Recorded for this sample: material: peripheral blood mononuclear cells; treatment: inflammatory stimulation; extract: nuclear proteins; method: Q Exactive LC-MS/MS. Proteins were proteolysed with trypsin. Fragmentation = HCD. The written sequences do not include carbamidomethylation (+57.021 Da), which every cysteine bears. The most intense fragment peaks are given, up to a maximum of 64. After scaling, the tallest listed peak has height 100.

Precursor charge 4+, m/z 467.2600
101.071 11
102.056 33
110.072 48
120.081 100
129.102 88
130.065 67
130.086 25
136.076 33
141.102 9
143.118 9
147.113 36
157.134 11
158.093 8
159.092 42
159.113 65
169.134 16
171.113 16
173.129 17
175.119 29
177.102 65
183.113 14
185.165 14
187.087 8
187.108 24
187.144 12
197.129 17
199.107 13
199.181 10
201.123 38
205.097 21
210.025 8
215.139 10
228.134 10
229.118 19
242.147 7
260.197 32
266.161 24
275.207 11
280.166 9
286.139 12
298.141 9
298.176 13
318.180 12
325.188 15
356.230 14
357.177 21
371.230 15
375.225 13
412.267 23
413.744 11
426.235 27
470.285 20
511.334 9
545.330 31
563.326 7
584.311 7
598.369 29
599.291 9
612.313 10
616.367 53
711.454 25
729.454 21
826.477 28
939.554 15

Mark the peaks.
101.07 Q immonium
102.06 E immonium
110.07 H immonium
129.10 y1-18
130.09 y1-17
147.11 y1
159.09 W immonium
171.11 y4^3
199.11 b2
275.21 y2
280.17 b3-18
298.18 b3
325.19 internal PVQ
356.23 y6^2
412.27 y3
413.74 y7^2
426.24 b4
470.29 y8^2
511.33 y4
598.37 y5
612.31 b5
711.45 y6
826.48 y7
939.55 y8

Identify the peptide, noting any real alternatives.
TPVQWESVLDLSVHKK
Estimated probability: 99%

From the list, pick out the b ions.
b2, b3, b4 and b5.

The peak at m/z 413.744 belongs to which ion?
m/z 413.744 is identified as y7^2, representing the last 7 residues (DLSVHKK), charge 2+.